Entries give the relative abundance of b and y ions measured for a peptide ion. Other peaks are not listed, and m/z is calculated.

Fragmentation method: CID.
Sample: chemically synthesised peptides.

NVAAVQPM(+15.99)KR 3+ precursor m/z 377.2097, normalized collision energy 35
214.12   170 "b(2)"
285.16   20 "b(3)"
356.19   20 "b(4)"
387.72   30 "y(6)++"
423.24   140 "y(7)++"
458.76   999 "y(8)++"
508.29   20 "y(9)++"

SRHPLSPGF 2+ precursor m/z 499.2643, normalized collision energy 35
166.09   70 "y(1)"
223.11   80 "y(2)"
244.14   80 "b(2)"
320.16   999 "y(3)"
339.69   50 "b(6)++"
381.20   280 "b(3)"
388.21   50 "b(7)++"
407.19   709 "y(4)"
416.72   340 "b(8)++"
455.75   30 "y(8)++"
478.25   50 "b(4)"
591.34   739 "b(5)"
617.33   250 "y(6)"
678.37   879 "b(6)"
754.39   70 "y(7)"
832.44   90 "b(8)"

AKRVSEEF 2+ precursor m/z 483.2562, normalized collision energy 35
166.09   190 "y(1)"
200.14   20 "b(2)"
295.13   40 "y(2)"
336.20   60 "b(6)++"
356.24   130 "b(3)"
400.72   999 "b(7)++"
424.17   20 "y(3)"
447.74   70 "y(7)++"
455.31   110 "b(4)"
542.34   80 "b(5)"
610.27   30 "y(5)"
671.38   380 "b(6)"
766.37   140 "y(6)"
800.43   370 "b(7)"

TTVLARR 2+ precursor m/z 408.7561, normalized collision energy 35
175.12   190 "y(1)"
203.10   40 "b(2)"
258.17   20 "y(4)++"
302.17   40 "b(3)"
307.71   90 "y(5)++"
331.22   999 "y(2)"
358.23   70 "y(6)++"
402.26   90 "y(3)"
415.26   10 "b(4)"
486.29   70 "b(5)"
515.34   70 "y(4)"
614.41   50 "y(5)"
642.39   130 "b(6)"

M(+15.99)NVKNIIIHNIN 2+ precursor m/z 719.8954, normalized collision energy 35
262.09   50 "b(2)"
360.19   40 "y(3)"
361.15   150 "b(3)"
362.21   20 "y(6)++"
471.78   20 "b(8)++"
475.77   20 "y(8)++"
489.25   20 "b(4)"
497.25   350 "y(4)"
539.82   20 "y(9)++"
540.31   210 "b(9)++"
589.36   90 "y(10)++"
597.33   909 "b(10)++"
603.29   40 "b(5)"
610.33   170 "y(5)"
646.38   20 "y(11)++"
653.87   999 "b(11)++"
723.41   10 "y(6)"
829.46   160 "b(7)"
836.50   20 "y(7)"
942.54   330 "b(8)"
950.54   80 "y(8)"
1078.64   90 "y(9)"
1079.60   160 "b(9)"
1177.71   30 "y(10)"

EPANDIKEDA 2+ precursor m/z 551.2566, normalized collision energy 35
205.08   110 "y(2)"
227.10   40 "b(2)"
298.14   20 "b(3)"
334.12   60 "y(3)"
402.69   20 "y(7)++"
438.21   160 "y(8)++"
462.22   999 "y(4)"
486.74   70 "y(9)++"
506.73   90 "b(9)++"
527.21   50 "b(5)"
575.30   320 "y(5)"
640.29   20 "b(6)"
690.33   250 "y(6)"
768.39   20 "b(7)"
804.37   120 "y(7)"
875.41   60 "y(8)"
897.43   10 "b(8)"

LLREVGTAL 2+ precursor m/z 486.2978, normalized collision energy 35
203.14   260 "y(2)"
227.18   104 "b(2)"
304.19   39 "y(3)"
361.21   91 "y(4)"
373.21   65 "y(7)++"
383.28   104 "b(3)"
385.23   104 "b(7)++"
420.75   999 "b(8)++"
429.76   337 "y(8)++"
460.28   39 "y(5)"
512.32   52 "b(4)"
589.32   26 "y(6)"
611.39   298 "b(5)"
668.41   91 "b(6)"
745.42   195 "y(7)"
769.46   441 "b(7)"
840.49   428 "b(8)"
858.50   26 "y(8)"

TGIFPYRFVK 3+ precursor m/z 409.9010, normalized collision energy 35
159.08   70 "b(2)"
272.16   60 "b(3)"
478.77   999 "y(7)++"
535.31   490 "y(8)++"
563.82   629 "y(9)++"
809.47   30 "y(6)"